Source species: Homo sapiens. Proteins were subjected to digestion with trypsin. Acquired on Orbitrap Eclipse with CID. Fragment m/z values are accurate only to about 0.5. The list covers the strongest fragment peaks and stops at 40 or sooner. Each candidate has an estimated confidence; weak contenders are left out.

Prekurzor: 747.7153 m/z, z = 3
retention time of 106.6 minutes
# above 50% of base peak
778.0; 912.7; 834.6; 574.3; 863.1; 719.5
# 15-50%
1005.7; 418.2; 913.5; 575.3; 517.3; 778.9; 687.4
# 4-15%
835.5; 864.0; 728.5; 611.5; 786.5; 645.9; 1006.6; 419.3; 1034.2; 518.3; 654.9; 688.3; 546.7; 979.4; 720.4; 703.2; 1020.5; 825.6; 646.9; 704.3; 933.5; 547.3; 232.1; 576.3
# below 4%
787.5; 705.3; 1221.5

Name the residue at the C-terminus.
Arginine (R).

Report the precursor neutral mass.
Take the m/z, subtract 1.00728, multiply what remains by 3, and you get 2240.124 Da.

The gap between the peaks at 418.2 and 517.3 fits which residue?
The observed gap, 99.1, agrees with the residue mass of valine (V), 99.1.

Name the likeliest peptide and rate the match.
[TMTpro]-GVNEC[Carbamidomethyl]DIESFVLGVWGR
Posterior probability: 99%
Competing matches: none in contention

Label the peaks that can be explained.
232.1 is y2 +GR, 418.2 is y3 +W, 517.3 is y4 +V, 574.3 is y5 +G, 687.4 is y6 +L, 786.5 is y7 +V, 933.5 is y8 +F, 1020.5 is y9 +S, 979.4 is b6, 1221.5 is b8 +IE, 611.5 is b8++, 654.9 is b9++ +S, 728.5 is b10++ +F, 778.0 is b11++ +V, 834.6 is b12++ +L, 863.1 is b13++ +G, 912.7 is b14++ +V, 1005.7 is b15++ +W, 1034.2 is b16++ +G, 645.9 is b9-H2O++, 719.5 is b10-H2O++, 547.3 is a3, 419.3 is y3 isotope, 518.3 is y4 isotope, 688.3 is y6 isotope, 787.5 is y7 isotope

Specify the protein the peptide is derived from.
Tubulointerstitial nephritis antigen-like (TINAGL1, Q9GZM7), residues 442 to 458.

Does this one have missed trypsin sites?
Zero.

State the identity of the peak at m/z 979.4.
Ion: b6. m/z: 979.4. Corresponds to the first 6 residues (GVNECD), charge 1+.

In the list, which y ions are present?
y2, y3, y4, y5, y6, y7, y8 and y9.